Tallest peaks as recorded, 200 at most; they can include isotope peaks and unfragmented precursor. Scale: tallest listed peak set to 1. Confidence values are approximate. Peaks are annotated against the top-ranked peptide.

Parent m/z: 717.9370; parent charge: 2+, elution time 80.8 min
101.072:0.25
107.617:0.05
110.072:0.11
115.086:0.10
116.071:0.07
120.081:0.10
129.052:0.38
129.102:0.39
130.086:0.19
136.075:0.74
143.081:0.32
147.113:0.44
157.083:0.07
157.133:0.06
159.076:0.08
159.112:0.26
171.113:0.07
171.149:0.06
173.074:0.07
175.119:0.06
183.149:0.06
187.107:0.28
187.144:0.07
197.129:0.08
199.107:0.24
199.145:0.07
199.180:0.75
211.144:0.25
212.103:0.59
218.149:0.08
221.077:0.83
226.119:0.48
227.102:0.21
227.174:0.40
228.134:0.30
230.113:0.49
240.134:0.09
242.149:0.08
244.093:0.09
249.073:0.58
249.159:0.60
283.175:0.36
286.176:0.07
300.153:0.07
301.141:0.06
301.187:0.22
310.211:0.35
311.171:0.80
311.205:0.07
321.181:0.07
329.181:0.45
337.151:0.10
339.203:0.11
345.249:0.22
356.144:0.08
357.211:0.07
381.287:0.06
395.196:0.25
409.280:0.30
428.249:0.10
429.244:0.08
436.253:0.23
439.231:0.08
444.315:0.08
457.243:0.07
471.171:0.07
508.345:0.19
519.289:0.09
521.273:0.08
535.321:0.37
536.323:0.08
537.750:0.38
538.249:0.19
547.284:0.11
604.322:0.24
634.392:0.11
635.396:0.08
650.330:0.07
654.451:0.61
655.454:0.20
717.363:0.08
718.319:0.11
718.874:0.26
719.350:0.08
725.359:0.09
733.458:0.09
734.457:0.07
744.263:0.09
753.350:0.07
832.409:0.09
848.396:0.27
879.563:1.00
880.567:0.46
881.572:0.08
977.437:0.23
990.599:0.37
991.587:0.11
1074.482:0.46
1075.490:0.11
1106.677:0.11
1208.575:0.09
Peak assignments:
| m/z | ion |
|---|---|
| 147.11 | y1 |
| 345.25 | y3 |
| 444.32 | y4 |
| 654.45 | y6 |
| 879.56 | y8 |
| 1106.68 | y10 |
| 143.08 | b2 |
| 230.11 | b3 |
| 329.18 | b4 |
| 428.25 | b5 |
| 129.10 | y1-H2O |
| 130.09 | y1-NH3 |
| 990.60 | y9-NH3 |
| 212.10 | b3-H2O |
| 311.17 | b4-H2O |
| 115.09 | a2 |
| 301.19 | a4 |
| 286.18 | SVV internal |
| 310.21 | PLV internal |
| 339.20 | QPL internal |
| 357.21 | ASVV internal |
| 409.28 | PLVV internal |
| 436.25 | PQPL internal |
| 508.35 | PLVVV internal |
| 535.32 | PQPLV internal |
| 634.39 | PQPLVV internal |
| 101.07 | Q immonium |
| 536.32 | PQPLV internal M+1 |
| 635.40 | PQPLVV internal M+1 |
| 655.45 | y6 M+1 |
| 880.57 | y8 M+1 |
| 881.57 | y8 M+2 |
Leading candidate: AASVVQPQPLVVVK (secure)
PTMs: none
Molecular formula: C66H115N17O18
Precursor mass error: -0.8 ppm
Backbone bonds with an ion: 9 of 13
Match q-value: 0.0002
Order not fixed by the main ion series: P7-Q8, P9-L10

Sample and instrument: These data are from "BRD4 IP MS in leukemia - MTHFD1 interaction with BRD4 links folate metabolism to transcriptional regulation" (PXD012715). Organism(s): Homo sapiens. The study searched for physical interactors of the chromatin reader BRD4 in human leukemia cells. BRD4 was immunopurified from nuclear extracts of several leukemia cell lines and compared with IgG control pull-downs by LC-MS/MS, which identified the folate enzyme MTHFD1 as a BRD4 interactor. Experimental condition: material: nuclear extract of leukemia cells; extract: BRD4 immunopurification, on-bead digest. Protein digestion was performed with trypsin. Spectra were recorded on Q Exactive using HCD fragmentation.